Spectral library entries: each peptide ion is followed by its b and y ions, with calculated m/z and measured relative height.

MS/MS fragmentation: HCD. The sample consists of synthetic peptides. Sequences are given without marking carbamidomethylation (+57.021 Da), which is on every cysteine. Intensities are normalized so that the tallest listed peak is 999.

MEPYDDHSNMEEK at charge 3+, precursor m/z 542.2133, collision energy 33
(147.113 280) (y1)
(203.103 90) (y3^2)
(261.090 440) (b2)
(276.155 220) (y2)
(405.198 40) (y3)
(437.690 60) (y7^2)
(495.203 90) (y8^2)
(536.238 50) (y4)
(545.201 60) (b9^2)
(552.717 160) (y9^2)
(634.248 450) (y10^2)
(650.281 90) (y5)
(682.775 999) (y11^2)
(737.313 220) (y6)
(747.296 10) (y12^2)
(874.372 130) (y7)
(989.399 70) (y8)
(1089.394 100) (b9)
(1104.426 170) (y9)
(1267.490 80) (y10)

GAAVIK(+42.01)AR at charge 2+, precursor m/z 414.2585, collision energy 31
(129.066 210) (b2)
(175.119 80) (y1)
(200.103 350) (b3)
(246.156 80) (y2)
(265.176 70) (y4^2)
(299.171 70) (b4)
(314.711 20) (y5^2)
(416.262 370) (y3)
(529.346 999) (y4)
(628.414 320) (y5)
(699.451 220) (y6)

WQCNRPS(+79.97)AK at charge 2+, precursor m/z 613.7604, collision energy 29
(147.113 260) (y1)
(218.150 250) (y2)
(315.145 659) (b2)
(475.176 150) (b3)
(482.201 220) (y4)
(745.320 599) (b5)
(752.345 180) (y6)
(912.376 999) (y7)

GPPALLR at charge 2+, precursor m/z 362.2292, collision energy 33
(155.081 160) (b2)
(175.119 230) (y1)
(252.134 10) (b3)
(285.192 20) (y5^2)
(288.203 30) (y2)
(333.719 10) (y6^2)
(401.287 50) (y3)
(472.324 100) (y4)
(569.377 999) (y5)

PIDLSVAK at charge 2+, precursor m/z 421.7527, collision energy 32
(147.113 330) (y1)
(211.144 200) (b2)
(218.150 470) (y2)
(317.218 160) (y3)
(326.171 380) (b3)
(404.250 230) (y4)
(439.255 70) (b4)
(517.334 290) (y5)
(526.287 90) (b5)
(625.356 10) (b6)
(632.361 999) (y6)
(745.445 569) (y7)

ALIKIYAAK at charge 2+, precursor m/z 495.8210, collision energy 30
(147.113 410) (y1)
(185.128 669) (b2)
(218.150 200) (y2)
(289.187 140) (y3)
(298.213 120) (b3)
(347.218 130) (y6^2)
(403.760 819) (y7^2)
(452.250 300) (y4)
(460.302 230) (y8^2)
(539.392 120) (b5)
(565.334 619) (y5)
(693.429 999) (y6)
(702.455 100) (b6)
(773.492 160) (b7)
(806.513 889) (y7)
(844.529 150) (b8)

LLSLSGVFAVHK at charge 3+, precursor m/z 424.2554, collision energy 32
(147.113 220) (y1)
(227.175 290) (b2)
(284.172 999) (y2)
(301.176 110) (y5^2)
(314.207 60) (b3)
(350.711 40) (y6^2)
(379.221 30) (y7^2)
(383.240 310) (y3)
(422.737 160) (y8^2)
(454.277 410) (y4)
(479.279 40) (y9^2)
(522.795 60) (y10^2)
(571.345 30) (b6)
(579.338 20) (y11^2)
(601.346 709) (y5)
(700.414 100) (y6)
(757.436 360) (y7)
(844.468 999) (y8)
(957.552 70) (y9)
(1044.584 70) (y10)

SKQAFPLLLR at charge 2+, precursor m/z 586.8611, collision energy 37
(175.119 240) (y1)
(216.134 470) (b2)
(288.203 70) (y2)
(306.216 90) (y5^2)
(344.193 240) (b3)
(379.750 20) (y6^2)
(401.287 70) (y3)
(415.230 80) (b4)
(514.371 60) (y4)
(543.345 30) (y9^2)
(562.298 40) (b5)
(611.424 999) (y5)
(758.492 529) (y6)
(829.529 919) (y7)
(957.588 889) (y8)

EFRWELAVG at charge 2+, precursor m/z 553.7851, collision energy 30
(175.108 310) (y2)
(246.145 20) (y3)
(374.674 20) (b5^2)
(431.216 80) (b6^2)
(433.219 20) (b3)
(466.735 80) (b7^2)
(619.299 30) (b4)
(748.341 160) (b5)
(861.425 220) (b6)
(932.462 999) (b7)

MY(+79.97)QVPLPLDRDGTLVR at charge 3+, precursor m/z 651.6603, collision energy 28
(175.119 20) (y1)
(375.077 130) (b2)
(408.738 30) (y7^2)
(503.136 310) (b3)
(545.341 30) (y5)
(571.320 80) (y10^2)
(602.204 100) (b4)
(627.862 30) (y11^2)
(676.388 999) (y12^2)
(725.922 180) (y13^2)
(789.952 130) (y14^2)
(911.467 80) (y15^2)

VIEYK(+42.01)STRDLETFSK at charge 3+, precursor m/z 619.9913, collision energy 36
(147.113 470) (y1)
(213.160 539) (b2)
(234.145 929) (y2)
(381.213 300) (y3)
(482.261 340) (y4)
(592.301 190) (y10^2)
(611.304 70) (y5)
(677.354 330) (y11^2)
(758.886 450) (y12^2)
(823.407 999) (y13^2)
(879.949 300) (y14^2)
(1183.595 210) (y10)
(1353.701 90) (y11)